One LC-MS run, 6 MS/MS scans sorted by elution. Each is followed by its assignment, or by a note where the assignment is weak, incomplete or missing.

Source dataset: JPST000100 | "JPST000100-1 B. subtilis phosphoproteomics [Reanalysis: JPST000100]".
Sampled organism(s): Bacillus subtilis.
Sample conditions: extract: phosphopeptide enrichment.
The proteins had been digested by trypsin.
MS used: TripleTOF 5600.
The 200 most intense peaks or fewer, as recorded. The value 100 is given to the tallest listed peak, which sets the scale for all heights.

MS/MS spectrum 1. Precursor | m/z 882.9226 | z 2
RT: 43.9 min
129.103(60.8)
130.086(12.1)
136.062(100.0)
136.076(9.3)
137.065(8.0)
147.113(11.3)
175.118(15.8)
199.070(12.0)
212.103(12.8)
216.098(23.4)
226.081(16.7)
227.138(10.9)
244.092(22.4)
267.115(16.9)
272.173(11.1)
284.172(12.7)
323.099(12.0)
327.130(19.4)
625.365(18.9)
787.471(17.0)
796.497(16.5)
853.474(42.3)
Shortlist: {"ENNPNDEVVELDLHK": 0.90}
Bond coverage: 5 of 14; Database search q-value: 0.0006; Residues the ladder does not order: E1-N2, N3-V8, V9-E10, L11-L13
Peak annotations: y1-18 (129.103), y1-17 (130.086), y1 (147.113), a2 (216.098), b2-18 (226.081), b2 (244.092), y2 (284.172), PND internal (327.130), y5 (625.365), y7 (853.474)

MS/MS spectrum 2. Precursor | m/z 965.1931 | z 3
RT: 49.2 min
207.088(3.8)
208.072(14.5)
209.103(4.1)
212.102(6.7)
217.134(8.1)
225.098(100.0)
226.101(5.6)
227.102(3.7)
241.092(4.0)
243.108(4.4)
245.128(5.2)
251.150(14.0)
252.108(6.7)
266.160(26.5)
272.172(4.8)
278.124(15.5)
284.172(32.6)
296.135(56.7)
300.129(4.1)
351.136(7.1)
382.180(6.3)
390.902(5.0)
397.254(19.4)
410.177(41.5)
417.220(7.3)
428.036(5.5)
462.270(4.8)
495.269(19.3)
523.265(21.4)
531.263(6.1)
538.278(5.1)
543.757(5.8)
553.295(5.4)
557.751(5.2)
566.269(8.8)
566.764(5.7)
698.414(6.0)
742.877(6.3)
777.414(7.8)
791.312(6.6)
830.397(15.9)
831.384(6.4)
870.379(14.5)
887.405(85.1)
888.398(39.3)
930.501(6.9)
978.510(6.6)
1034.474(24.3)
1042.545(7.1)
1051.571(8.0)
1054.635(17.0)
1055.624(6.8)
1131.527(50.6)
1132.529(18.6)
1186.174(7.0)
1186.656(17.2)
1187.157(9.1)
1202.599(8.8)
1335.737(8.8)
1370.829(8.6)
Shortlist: {"SHANIGTIGHVDHGKTTLTAAITTVLHK": 0.90}
Bond coverage: 9 of 27; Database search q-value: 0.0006; Residues the ladder does not order: S1-H2, G6-D12, H13-L18, T19-I22, T23-V25, H27-K28
Peak annotations: b2-18 (207.088), HA internal (209.103), b2 (225.098), b2 13C (226.101), LH internal (251.150), y2-18 (266.160), b3-18 (278.124), y2 (284.172), b3 (296.135), y3 (397.254), b4 (410.177), b9-18^2+ (417.220), a5 (495.269), b5 (523.265), y6 (698.414), y10 (1054.635), y23^2+ (1186.174), b12 (1202.599)

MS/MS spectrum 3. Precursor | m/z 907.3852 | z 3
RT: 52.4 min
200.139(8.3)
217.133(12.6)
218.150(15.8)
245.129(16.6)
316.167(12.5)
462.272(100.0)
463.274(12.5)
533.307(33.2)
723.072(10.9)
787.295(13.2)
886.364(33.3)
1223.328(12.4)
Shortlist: {"YDAANHDVISNAS[+79.9663]C[+57.0215]TTNC[+57.0215]LAPFAK": 0.20, "YDAANHDVIS[+79.9663]NASC[+57.0215]TTNC[+57.0215]LAPFAK": 0.15, "YDAANHDVISNASC[+57.0215]T[+79.9663]TNC[+57.0215]LAPFAK": 0.10, "YDAANHDVISNASC[+57.0215]TT[+79.9663]NC[+57.0215]LAPFAK": 0.10}
Peak annotations, assuming the first: y2-18 (200.139), PF-28 internal (217.133), y2 (218.150), PF internal (245.129), APF internal (316.167), y4 (462.272), y4 13C (463.274), y5 (533.307), b7 (787.295), b8 (886.364)

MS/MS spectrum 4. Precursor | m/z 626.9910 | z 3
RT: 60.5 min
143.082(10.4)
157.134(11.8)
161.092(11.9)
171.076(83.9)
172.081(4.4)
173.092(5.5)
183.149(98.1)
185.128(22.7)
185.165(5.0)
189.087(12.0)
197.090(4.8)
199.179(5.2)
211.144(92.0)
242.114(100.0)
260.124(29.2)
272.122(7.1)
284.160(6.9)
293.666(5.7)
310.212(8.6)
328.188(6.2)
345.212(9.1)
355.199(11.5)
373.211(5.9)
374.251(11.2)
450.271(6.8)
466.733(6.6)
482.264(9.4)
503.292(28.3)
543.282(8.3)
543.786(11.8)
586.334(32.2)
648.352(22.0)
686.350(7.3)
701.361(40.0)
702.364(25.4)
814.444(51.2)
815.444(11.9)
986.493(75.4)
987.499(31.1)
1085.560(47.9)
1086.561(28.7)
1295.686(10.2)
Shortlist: {"STALLPLVGDIDT[+79.9663]ERAK": 0.99}
Bond coverage: 5 of 16; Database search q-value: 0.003; Residues the ladder does not order: S1-T2, L5-T13, R15-K17
Peak annotations: AL-28 internal (157.134), a2 (161.092), b2-18 (171.076), b2-18 13C (172.081), TA internal (173.092), LP-28 internal (183.149), AL internal (185.128), b2 (189.087), LP internal (211.144), b3-18 (242.114), b3 (260.124), VGD internal (272.122), y5-98^2+ (293.666), PLV internal (310.212), a4 (345.212), b4-18 (355.199), b4 (373.211), y3 (374.251), PLVGD internal (482.264), y4 (503.292), y10-98^2+ (543.282), y5-98 (586.334), y12-98^2+ (648.352), y6-98 (701.361), y6-98 13C (702.364), y7-98 (814.444), y7-98 13C (815.444), y9-98 (986.493), y9-98 13C (987.499), y10-98 (1085.560), y10-98 13C (1086.561), y12-98 (1295.686)

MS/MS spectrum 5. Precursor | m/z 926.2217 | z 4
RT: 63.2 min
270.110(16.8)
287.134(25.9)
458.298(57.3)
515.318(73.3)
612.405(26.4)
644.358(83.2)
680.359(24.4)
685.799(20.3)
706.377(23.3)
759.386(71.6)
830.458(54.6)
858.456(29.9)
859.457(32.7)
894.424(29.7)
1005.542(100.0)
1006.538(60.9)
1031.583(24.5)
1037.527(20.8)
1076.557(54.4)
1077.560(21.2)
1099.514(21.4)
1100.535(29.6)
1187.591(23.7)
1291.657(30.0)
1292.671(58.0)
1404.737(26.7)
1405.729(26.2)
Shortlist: {"VLKSAIANAEHNYEMDANNLVISQAFVDEGPTLK": 0.90}
Bond coverage: 11 of 33; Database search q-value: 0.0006; Residues the ladder does not order: V1-I6, A7-Y13, E14-V21, S23-Q24, P31-K34
Peak annotations: SQA internal (287.134), y4 (458.298), y5 (515.318), b6 (612.405), y6 (644.358), b13^2+ (706.377), y7 (759.386), y8 (858.456), y8 13C (859.457), y9 (1005.542), y9 13C (1006.538), y10 (1076.557), y10 13C (1077.560), y11-17 (1187.591), y12 (1291.657), y13 (1404.737), y13 13C (1405.729)

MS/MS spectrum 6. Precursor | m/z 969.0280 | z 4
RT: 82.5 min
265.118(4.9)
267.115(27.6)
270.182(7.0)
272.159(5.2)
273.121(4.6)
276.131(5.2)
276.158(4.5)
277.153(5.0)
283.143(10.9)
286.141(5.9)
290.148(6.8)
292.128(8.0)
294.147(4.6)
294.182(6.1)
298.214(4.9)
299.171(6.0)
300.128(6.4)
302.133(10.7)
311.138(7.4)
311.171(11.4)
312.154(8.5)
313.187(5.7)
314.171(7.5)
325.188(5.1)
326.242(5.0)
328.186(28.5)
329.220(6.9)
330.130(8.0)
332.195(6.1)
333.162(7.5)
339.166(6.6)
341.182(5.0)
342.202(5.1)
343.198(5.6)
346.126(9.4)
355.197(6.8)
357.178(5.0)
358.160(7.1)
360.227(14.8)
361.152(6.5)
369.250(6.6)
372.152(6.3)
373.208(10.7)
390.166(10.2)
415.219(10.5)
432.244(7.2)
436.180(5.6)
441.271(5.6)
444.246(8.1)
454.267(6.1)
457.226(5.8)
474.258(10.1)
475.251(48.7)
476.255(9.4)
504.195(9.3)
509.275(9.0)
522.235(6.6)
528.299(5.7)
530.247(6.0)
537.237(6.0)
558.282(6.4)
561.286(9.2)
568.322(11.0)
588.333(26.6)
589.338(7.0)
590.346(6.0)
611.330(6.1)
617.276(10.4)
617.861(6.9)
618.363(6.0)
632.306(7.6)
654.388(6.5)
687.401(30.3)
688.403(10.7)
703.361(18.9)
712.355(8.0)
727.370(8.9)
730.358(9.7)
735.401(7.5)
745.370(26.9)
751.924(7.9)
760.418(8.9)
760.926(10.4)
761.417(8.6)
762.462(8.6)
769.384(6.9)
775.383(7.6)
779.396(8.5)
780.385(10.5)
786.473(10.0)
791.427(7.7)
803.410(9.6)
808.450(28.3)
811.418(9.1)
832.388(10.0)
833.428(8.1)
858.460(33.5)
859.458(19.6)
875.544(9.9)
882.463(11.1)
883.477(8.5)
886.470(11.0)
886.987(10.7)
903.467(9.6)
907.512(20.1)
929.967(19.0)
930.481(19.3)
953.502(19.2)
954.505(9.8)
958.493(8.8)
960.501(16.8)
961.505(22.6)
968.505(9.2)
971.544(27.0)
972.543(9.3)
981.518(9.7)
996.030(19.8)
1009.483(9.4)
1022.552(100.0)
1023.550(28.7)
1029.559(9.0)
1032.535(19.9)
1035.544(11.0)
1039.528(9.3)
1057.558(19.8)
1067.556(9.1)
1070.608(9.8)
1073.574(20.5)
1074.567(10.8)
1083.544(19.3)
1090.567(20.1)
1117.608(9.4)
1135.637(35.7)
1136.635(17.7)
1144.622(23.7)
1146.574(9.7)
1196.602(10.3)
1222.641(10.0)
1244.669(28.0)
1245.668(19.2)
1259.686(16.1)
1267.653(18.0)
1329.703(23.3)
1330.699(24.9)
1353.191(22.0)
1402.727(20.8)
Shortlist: {"IKSDSDVLLVVGIGGSYLGARAAIEALNHAFYNTLPK": 0.90}
Bond coverage: 12 of 36; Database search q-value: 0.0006; Residues the ladder does not order: I1-S3, S5-V7, V11-I13, G14-R21, A22-N28, Y32-K37
Peak annotations: b3 (329.220), y4-17 (441.271), b4 (444.246), b7-18 (727.370), y6 (735.401), b7 (745.370), b8 (858.460), b8 13C (859.458), y7 (882.463), y16^2+ (886.987), y8 (953.502), y8 13C (954.505), b9 (971.544), b9 13C (972.543), b10 (1070.608), y9 (1090.567), y24^2+ (1267.653)